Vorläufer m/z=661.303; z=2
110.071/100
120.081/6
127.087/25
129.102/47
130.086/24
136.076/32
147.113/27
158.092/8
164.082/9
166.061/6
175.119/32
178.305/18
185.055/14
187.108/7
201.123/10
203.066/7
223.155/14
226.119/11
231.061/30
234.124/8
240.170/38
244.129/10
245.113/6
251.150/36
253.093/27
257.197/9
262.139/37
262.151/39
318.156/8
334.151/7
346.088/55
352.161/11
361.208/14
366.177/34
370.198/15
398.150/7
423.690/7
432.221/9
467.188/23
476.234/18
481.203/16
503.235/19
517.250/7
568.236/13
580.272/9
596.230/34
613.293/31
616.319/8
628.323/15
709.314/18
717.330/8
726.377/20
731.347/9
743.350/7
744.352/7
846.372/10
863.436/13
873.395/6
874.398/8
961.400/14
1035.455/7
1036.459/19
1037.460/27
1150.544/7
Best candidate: N(deam)DDIHLHDVDK
Probability correct: 99%
Chemical formula: C55H84N16O22; Backbone bonds with an ion: 9 of 10; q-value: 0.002
Marked peaks:
110.071 → imm(H)
129.102 → y1-H2O
130.086 → y1-NH3
147.113 → y1
203.066 → a2
223.155 → internal IH-CO
231.061 → b2
244.129 → y2-H2O
245.113 → y2-NH3
251.150 → internal IH
253.093 → internal HD
262.139 → y2
346.088 → b3
352.161 → internal HDV
361.208 → y3
366.177 → internal DIH
423.690 → b7++
432.221 → y7++
467.188 → internal HDVD
476.234 → y4
481.203 → b8++
503.235 → internal HLHD
568.236 → a5
596.230 → b5
613.293 → y5
709.314 → b6
726.377 → y6
846.372 → b7
863.436 → y7
961.400 → b8

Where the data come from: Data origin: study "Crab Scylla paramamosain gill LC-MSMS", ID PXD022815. Source organism: Scylla paramamosain. Proteins were cut into peptides with trypsin. Instrument used: Orbitrap Fusion Lumos. Fragmentation used: HCD.